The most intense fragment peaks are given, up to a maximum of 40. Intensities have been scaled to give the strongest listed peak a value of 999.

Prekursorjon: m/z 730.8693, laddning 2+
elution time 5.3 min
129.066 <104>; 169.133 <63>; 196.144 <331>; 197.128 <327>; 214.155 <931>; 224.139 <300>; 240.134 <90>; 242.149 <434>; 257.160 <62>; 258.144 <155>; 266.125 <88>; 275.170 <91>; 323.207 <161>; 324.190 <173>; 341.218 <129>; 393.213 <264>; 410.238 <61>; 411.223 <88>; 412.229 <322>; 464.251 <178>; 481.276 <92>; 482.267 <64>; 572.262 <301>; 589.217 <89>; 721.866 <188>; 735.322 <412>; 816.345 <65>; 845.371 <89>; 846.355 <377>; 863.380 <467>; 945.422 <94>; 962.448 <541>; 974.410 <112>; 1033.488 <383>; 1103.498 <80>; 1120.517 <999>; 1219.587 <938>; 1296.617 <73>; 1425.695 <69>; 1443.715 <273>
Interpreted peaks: 275.170 y2 | 412.229 y3 | 572.262 y4 | 735.322 y5 | 863.380 y6 | 962.448 y7 | 1033.488 y8 | 1120.517 y9 | 1219.587 y10 | 242.149 b2 | 341.218 b3 | 257.160 y2-H2O | 258.144 y2-NH3 | 846.355 y6-NH3 | 945.422 y7-NH3 | 1103.498 y9-NH3 | 224.139 b2-H2O | 323.207 b3-H2O | 324.190 b3-NH3 | 410.238 b4-H2O | 411.223 b4-NH3 | 481.276 b5-H2O | 1296.617 b11-H2O | 214.155 a2 | 721.866 precursor-H2O++ | 266.125 int(HQ) | 589.217 int(QYC[Carbamidomethyl]H)
Peptide: QIVSAVQYC[Carbamidomethyl]HQK
Assignment confidence: almost certain
Other contenders: none found
Modified residues: carbamidomethylation on C9
Formula: C63H101N19O19S
Calculated monoisotopic mass: 1459.7242 Da
Error: -0.1 ppm
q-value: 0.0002
Neutral mass: 1459.724 Da

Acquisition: Proteolysis was carried out with trypsin. Source instrument: Orbitrap Fusion Lumos.